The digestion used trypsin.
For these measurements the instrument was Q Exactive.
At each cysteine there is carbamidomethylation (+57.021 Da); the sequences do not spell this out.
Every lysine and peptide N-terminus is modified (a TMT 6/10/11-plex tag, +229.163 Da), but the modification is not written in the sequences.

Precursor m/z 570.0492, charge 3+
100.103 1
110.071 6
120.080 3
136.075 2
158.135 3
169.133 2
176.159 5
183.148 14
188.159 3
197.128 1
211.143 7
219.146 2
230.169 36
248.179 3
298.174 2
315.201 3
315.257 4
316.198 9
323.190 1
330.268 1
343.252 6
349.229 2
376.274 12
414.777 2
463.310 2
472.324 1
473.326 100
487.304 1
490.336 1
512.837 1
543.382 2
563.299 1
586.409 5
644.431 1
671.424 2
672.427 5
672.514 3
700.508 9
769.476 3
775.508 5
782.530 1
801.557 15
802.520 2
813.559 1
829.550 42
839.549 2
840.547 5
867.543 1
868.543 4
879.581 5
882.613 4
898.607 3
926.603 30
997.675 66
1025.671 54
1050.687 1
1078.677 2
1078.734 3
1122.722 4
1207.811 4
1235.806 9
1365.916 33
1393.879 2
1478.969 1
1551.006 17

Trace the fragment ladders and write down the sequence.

Precursor: m/z 570.0492; charge: 3+; neutral mass: 1707.126 Da.

From a start of water plus a proton (19.018), the y ions read from the C-terminal end:
y1 376.274: +357.256 = K(+229.16)
y2 473.326: +97.052 = P
y3 586.409: +113.083 = L/I
y5 782.530: +196.121 = possibly P + V
y6 879.581: +97.051 = P
From: last y ion; to: whole peptide (MH+); difference: 828.55 = a gap that this step does not resolve

b series, N-terminal end first, starting from the mass of a proton (1.007):
b1 343.252: +342.245 = L/I with the terminal +229.16
b2 700.508: +357.256 = K(+229.16)
b3 829.550: +129.042 = E
b4 926.603: +97.053 = P
b5 1025.671: +99.068 = V
b6 1122.722: +97.051 = P
b7 1235.806: +113.084 = L/I
The last b ion falls 454.32 short of MH+ minus water, which corresponds to possibly K(+229.16) + P

The match is the peptide LKEPVPLPK. Its calculated mass is 1707.127 Da. Telling L from I takes more than these masses.

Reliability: 0.99
Marked peaks:
* 376.27 = y1
* 473.33 = y2
* 586.41 = y3
* 782.53 = y5
* 879.58 = y6
* 343.25 = b1
* 700.51 = b2
* 829.55 = b3
* 926.60 = b4
* 1025.67 = b5
* 1122.72 = b6
* 1235.81 = b7
* 315.26 = a1
* 672.51 = a2
* 801.56 = a3
* 898.61 = a4
* 997.68 = a5
* 1207.81 = a7
* 169.13 = internal PV-CO
* 183.15 = internal PL-CO
* 197.13 = internal PV
* 211.14 = internal PL
* 487.30 = internal KE
* 230.17 = intact tag